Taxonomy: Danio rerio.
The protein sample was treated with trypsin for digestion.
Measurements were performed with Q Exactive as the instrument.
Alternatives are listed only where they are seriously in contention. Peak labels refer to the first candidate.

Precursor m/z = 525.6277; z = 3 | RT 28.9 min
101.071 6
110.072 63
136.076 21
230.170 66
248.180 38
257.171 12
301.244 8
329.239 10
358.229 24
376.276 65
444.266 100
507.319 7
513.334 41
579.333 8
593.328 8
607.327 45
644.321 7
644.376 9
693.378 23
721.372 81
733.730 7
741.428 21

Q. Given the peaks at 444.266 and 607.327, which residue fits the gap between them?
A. Taking the difference yields 163.061, in agreement with tyrosine (Y), residue mass 163.063.

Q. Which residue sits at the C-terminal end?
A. K, lysine.

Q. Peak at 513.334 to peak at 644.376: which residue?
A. Between the peaks lies a gap of 131.042, matching methionine (M), for which the residue mass is 131.040.

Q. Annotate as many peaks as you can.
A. b2 at 444.266, b4 at 721.372, tag ion at 230.170, y1 at 376.276, imm(H) at 110.072, b3 at 607.327, y2 at 513.334, a4 at 693.378, imm(Y) at 136.076, y4 at 741.428, y2 2+ at 257.171, b1 at 329.239, y3 at 644.376, a1 at 301.244, a3 at 579.333

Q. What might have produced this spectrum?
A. [+229.1629]-VDYNLPMHK[+229.1629]
Posterior probability: 0.99

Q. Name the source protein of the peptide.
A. Ribosomal protein L4 (rpl4, Q7ZW95), residues 275 to 283.

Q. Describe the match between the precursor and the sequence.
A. The computed m/z is 525.6304; the error is therefore -5.0 ppm.

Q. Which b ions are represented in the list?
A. b1, b2, b3 and b4.